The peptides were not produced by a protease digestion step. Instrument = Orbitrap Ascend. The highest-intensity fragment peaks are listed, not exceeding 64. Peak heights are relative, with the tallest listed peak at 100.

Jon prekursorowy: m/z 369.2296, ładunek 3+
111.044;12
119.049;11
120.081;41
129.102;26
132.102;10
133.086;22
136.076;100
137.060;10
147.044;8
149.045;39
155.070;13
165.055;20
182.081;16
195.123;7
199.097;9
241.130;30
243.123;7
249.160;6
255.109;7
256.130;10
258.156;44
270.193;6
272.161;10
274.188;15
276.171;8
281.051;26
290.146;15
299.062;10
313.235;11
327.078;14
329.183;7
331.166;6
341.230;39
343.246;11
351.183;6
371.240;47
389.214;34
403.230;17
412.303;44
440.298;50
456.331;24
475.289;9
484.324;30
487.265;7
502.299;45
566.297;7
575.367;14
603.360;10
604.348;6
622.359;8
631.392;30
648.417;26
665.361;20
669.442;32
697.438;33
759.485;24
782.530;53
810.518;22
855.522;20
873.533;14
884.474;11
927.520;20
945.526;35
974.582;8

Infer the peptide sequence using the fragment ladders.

In neutral form, the 3+ precursor at m/z 369.2296 has a mass of 1104.667 Da.

y ladder, read from the C-terminal end, beginning with water plus a proton (19.018):
y1 132.102: +113.084 = L/I
y? 475.289: +343.187 = residues left unassigned
y? 622.359: +147.070 = F
MH+ exceeds the last y ion by 483.32, corresponding to residues left unassigned

b series, read from the N-terminus, beginning at a proton (1.007):
b2 258.156: +257.149 = a gap (could be E + K, or R + T, in either order)
b3 371.240: +113.084 = L/I
b4 484.324: +113.084 = L/I
b5 631.392: +147.068 = F
b6 759.485: +128.093 = K
b7 873.533: +114.048 = N
b8 974.582: +101.049 = T
Last b ion to MH+ minus water: 113.08 = L/I

What the steps support is [257.149]LLFKNTL; they leave the rest open. Leu and Ile weigh the same, so both are written L.

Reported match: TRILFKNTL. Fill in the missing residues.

257.149 = TR (calculated 257.149)
The peptide's calculated mass is 1104.666 Da.

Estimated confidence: very strong
What each peak is:
mz,ion
120.081,imm. F
132.102,y1
241.130,b2-NH3
258.156,b2
329.183,y3-H2O
343.246,a3
371.240,b3
456.331,a4
475.289,y4
484.324,b4
604.348,y5-H2O
622.359,y5
631.392,b5
759.485,b6
855.522,b7-H2O
873.533,b7
974.582,b8
Probable second peptide in the scan: RLAVYIDRV/3 at m/z 368.89, with b2 270.193, y2 274.188, b3 341.230, y3 389.214, b4 440.298, y4 502.299, b5 603.360, y5 665.361